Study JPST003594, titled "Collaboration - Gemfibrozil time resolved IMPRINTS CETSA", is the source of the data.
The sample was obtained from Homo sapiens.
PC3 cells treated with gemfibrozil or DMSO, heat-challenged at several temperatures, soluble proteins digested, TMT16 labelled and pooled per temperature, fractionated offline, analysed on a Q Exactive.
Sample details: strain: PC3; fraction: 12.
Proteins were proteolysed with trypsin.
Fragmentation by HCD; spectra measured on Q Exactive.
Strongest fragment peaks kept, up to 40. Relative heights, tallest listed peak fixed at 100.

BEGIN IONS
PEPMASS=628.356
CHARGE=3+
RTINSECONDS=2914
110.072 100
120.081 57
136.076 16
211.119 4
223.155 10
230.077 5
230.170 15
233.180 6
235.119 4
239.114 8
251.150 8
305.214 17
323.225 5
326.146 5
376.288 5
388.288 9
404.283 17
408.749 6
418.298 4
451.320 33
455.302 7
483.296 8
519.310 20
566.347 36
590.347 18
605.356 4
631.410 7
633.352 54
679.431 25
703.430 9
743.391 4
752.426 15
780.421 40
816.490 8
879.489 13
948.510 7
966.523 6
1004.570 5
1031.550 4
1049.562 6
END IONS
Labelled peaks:
110.072 Imm-H
120.081 Imm-F
211.119 int(TH-CO)
223.155 int(HL-CO)
230.077 int(DN)
239.114 int(TH)
251.150 int(HL)
305.214 intact tag
326.146 int(STH)
376.288 a1
404.283 b1
408.749 y4^2
451.320 y1
519.310 b2
566.347 y2
605.356 a3
633.352 b3
679.431 y3
752.426 a4
780.421 b4
816.490 y4
879.489 b5
948.510 b6-H2O
966.523 b6
1004.570 y6
1049.562 b7-H2O
Peptide call: [TMTpro]-VDNFVSTHLDK[TMTpro]
Probability correct: 99%
Competing matches: nothing close
Modifications: a TMTpro tag on the N-terminus and a TMTpro tag on K11; Share of listed intensity explained: 82%; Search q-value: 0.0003; Source protein: Biorientation of chromosomes in cell division protein 1 (BOD1, Q96IK1); Taxon: Homo sapiens; Neutral mass: 1882.046 Da; Order not shown by the fragments: none